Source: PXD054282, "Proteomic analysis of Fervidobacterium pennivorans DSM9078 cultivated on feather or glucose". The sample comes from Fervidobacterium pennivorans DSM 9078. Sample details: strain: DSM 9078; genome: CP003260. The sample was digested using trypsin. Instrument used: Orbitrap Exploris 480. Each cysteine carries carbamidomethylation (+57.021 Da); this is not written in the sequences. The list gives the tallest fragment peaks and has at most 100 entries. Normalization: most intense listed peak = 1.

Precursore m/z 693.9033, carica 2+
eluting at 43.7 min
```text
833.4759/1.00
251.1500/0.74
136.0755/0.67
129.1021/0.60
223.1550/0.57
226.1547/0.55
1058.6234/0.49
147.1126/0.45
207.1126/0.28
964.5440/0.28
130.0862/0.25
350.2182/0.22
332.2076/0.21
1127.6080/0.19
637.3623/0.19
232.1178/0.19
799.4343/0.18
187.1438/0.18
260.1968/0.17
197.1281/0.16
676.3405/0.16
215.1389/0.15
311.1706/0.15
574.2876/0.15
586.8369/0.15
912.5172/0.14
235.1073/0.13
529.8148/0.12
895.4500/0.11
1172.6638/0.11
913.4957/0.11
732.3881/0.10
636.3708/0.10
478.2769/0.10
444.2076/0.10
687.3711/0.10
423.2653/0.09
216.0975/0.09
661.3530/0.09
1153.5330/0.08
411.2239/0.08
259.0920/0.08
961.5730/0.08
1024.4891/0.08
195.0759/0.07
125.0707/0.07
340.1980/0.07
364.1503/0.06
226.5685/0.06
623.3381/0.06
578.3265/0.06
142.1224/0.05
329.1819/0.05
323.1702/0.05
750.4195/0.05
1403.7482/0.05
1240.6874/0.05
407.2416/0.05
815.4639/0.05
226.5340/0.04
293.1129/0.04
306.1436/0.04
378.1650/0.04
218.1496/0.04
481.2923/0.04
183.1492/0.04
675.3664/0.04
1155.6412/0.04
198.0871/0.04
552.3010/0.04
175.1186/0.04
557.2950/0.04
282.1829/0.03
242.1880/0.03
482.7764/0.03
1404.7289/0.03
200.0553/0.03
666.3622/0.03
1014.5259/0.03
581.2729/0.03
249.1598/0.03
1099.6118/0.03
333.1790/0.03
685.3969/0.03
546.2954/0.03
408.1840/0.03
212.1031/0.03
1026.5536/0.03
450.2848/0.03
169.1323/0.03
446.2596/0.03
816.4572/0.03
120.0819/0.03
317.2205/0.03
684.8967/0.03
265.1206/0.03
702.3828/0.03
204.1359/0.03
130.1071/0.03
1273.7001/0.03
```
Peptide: ITNPKPIAEYIK, probability 99%
PTMs: none
Chemical formula: C65H107N15O18
Monoisotopic mass: 1385.7919 Da
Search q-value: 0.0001
Protein: 2-oxoacid:ferredoxin oxidoreductase, beta subunit (Ferpe_1200, H9UCP5)
Position in protein: 268-279
Order not fixed by the main ion series: P6-I7
What each peak is:
m/z 129.1021: y1-H2O
m/z 130.0862: y1-NH3
m/z 130.1071: y1-H2O iso1
m/z 136.0755: Y immonium
m/z 147.1126: y1
m/z 187.1438: a2
m/z 197.1281: b2-H2O
m/z 198.0871: internal TN-H2O
m/z 212.1031: internal NP
m/z 215.1389: b2
m/z 216.0975: internal TN
m/z 226.1547: internal PK
m/z 242.1880: y2-H2O
m/z 260.1968: y2
m/z 282.1829: internal PIA
m/z 293.1129: internal EY
m/z 311.1706: b3-H2O
m/z 329.1819: b3
m/z 340.1980: internal NPK
m/z 411.2239: internal PIAE
m/z 481.2923: y8++
m/z 482.7764: b9++
m/z 529.8148: y9++
m/z 552.3010: y4
m/z 574.2876: internal PIAEY
m/z 578.3265: y10-NH3++
m/z 586.8369: y10++
m/z 623.3381: y5
m/z 636.3708: internal PKPIAE
m/z 637.3623: y11++
m/z 684.8967: parent-H2O++
m/z 685.3969: parent-H2O++ iso1
m/z 687.3711: internal PIAEYI
m/z 815.4639: y7-H2O
m/z 816.4572: y7-NH3
m/z 833.4759: y7
m/z 961.5730: y8
m/z 964.5440: b9
m/z 1058.6234: y9
m/z 1099.6118: a10
m/z 1127.6080: b10
m/z 1155.6412: y10-NH3
m/z 1172.6638: y10
m/z 1240.6874: b11
Probably mixed in: AYEEYASQLDAK, 2+, precursor 694.32. Ions: y2 218.1496, b2 235.1073, y3 333.1790, b3 364.1503, y4 446.2596, y6 661.3530, y7 732.3881, y8 895.4500, y9 1024.4891, y10 1153.5330